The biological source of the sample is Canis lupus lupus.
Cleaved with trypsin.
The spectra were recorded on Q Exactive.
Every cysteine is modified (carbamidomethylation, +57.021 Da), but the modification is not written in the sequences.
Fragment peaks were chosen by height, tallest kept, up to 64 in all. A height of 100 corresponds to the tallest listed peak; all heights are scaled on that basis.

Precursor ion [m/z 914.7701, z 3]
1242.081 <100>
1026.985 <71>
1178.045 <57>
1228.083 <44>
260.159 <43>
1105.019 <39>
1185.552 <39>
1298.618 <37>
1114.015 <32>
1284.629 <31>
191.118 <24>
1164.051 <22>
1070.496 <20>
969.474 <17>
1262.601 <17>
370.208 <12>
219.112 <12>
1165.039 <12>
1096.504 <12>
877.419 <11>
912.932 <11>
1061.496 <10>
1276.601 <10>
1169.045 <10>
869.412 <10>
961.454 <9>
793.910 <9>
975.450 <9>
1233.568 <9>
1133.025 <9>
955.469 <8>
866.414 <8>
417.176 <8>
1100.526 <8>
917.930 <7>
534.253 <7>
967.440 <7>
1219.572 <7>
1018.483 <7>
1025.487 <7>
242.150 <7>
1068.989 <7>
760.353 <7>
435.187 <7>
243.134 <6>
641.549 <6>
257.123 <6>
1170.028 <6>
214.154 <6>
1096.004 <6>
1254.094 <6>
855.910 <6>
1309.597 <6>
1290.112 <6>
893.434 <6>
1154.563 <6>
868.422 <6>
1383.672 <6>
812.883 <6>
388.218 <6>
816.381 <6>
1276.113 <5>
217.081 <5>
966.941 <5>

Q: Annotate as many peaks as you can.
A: y2+ = 260.159, y3+ = 388.218, y20++ = 1105.019, y21++ = 1154.563, y23++ = 1262.601, b2+ = 219.112, b4+ = 435.187, b5+ = 534.253, b11+ = 1185.552, b15++ = 812.883, b16++ = 877.419, b17++ = 912.932, b18++ = 969.474, b19++ = 1026.985, b20++ = 1070.496, b21++ = 1114.015, b22++ = 1178.045, b23++ = 1242.081, b24++ = 1298.618, y2-H2O+ = 242.150, y2-NH3+ = 243.134, y3-H2O+ = 370.208, y10-H2O+ = 1100.526, y20-H2O++ = 1096.004, y20-NH3++ = 1096.504, y23-NH3++ = 1254.094, b4-H2O+ = 417.176, b9-H2O+ = 955.469, b19-NH3++ = 1018.483, b20-H2O++ = 1061.496, b22-H2O++ = 1169.045, b23-NH3++ = 1233.568, b24-NH3++ = 1290.112, a2+ = 191.118, internal SE = 217.081, internal QQ = 257.123

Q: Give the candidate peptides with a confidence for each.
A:
1. AFSEVPDRAPDGRPEEALDSSQQLQ - 99%

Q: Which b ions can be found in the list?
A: b2, b4, b5, b11, b15, b16, b17, b18, b19, b20, b21, b22, b23 and b24.

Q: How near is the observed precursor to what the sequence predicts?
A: Error in ppm: -0.3 (calculated m/z 914.7704).

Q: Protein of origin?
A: Transmembrane protein 119 (A0A8C0PN33), residues 268 to 292 (other genes whose proteins hold it: 2).

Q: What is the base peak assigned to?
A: The ion at m/z 1242.081 is b23++, corresponding to the first 23 residues (AFSEVPDRAPDGRPEEALDSSQQ), charge 2+.